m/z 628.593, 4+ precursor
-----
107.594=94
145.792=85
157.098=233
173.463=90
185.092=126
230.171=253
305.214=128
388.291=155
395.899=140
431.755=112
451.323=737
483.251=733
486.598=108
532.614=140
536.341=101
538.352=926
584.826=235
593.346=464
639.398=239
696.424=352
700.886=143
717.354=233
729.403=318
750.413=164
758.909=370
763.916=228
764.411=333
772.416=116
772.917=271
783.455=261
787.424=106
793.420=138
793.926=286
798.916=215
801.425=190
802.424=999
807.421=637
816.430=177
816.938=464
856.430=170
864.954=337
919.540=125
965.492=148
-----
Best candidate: [+304.2071]-RVQRPEDASGGSSPSGTSK[+304.2071], probability 99%
Calculated mass: 2510.3334 Da
Explained intensity: 56%
Backbone bonds with an ion: 10 of 18
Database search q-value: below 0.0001
Taxon: Mus musculus
Measured neutral mass: 2510.343 Da
Residues the ladder does not order: R1-D7, A8-G10
Fragment ions: [(451.32, "y1 +K[+304.2071]"), (538.35, "y2 +S"), (639.40, "y3 +T"), (696.42, "y4 +G"), (783.46, "y5 +S"), (593.35, "b7 2+"), (395.90, "b7 3+"), (700.89, "b10 2+ +ASG"), (729.40, "b11 2+ +G"), (486.60, "b11 3+"), (772.92, "b12 2+ +S"), (816.43, "b13 2+ +S"), (864.95, "b14 2+ +P"), (431.76, "y6-H2O 2+"), (584.83, "b7-NH3 2+"), (763.92, "b12-H2O 2+"), (764.41, "b12-NH3 2+"), (807.42, "b13-H2O 2+"), (856.43, "b14-NH3 2+"), (157.10, "internal-SP-CO"), (185.09, "internal-SP"), (305.21, "intact tag")]

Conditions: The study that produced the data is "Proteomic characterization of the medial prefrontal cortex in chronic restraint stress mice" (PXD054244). Material from Mus musculus was analysed. Recorded for this sample: material: medial prefrontal cortex. Enzyme used for proteolysis: trypsin. The data come from Orbitrap Fusion Lumos.